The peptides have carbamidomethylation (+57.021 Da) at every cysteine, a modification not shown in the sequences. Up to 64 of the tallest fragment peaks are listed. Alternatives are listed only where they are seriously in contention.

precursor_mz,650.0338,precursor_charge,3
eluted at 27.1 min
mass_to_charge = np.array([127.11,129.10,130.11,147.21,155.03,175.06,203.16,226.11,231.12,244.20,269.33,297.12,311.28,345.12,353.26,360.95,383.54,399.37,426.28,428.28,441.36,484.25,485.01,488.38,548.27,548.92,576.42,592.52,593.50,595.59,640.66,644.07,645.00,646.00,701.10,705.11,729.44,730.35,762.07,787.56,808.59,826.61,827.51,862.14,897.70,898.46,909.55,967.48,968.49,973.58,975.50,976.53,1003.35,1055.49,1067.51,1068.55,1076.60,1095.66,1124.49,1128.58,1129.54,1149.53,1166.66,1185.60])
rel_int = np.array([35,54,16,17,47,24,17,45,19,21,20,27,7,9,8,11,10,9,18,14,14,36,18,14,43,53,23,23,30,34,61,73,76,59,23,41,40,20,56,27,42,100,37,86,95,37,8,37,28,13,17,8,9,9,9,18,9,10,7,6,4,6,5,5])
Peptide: GPAAENLEAKPVQAPTVKK, probability 0.99
Modifications: none
Molecular formula: C86H146N24O27
Mass error: +0.3 ppm
Intensity explained: 47%
Backbone bonds with an ion: 9 of 18
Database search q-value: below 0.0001
Observed mass: 1947.080 Da
Peak labels:
127.11 → a2
129.10 → y1-H2O
147.21 → y1
155.03 → b2
226.11 → b3
297.12 → b4
426.28 → b5
484.25 → y9(2+)
548.27 → y10(2+)
644.07 → p-H2O(3+)
705.11 → y13(2+)
762.07 → y14(2+)
826.61 → y15(2+)
862.14 → y16(2+)
897.70 → y17(2+)
967.48 → y9
968.49 → y9 M+1
1095.66 → y10
1166.66 → y11

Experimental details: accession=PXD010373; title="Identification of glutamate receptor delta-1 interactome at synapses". The sample derives from Mus musculus. Conditions of this sample: strain: Swiss; material: brain synaptic membrane fraction; time: postnatal day 15; extract: immunoprecipitation, on-bead tryptic digest. The digestion used trypsin. Spectra were recorded on Orbitrap Fusion Lumos using HCD fragmentation. Expect fragment mass errors of up to 0.5 m/z.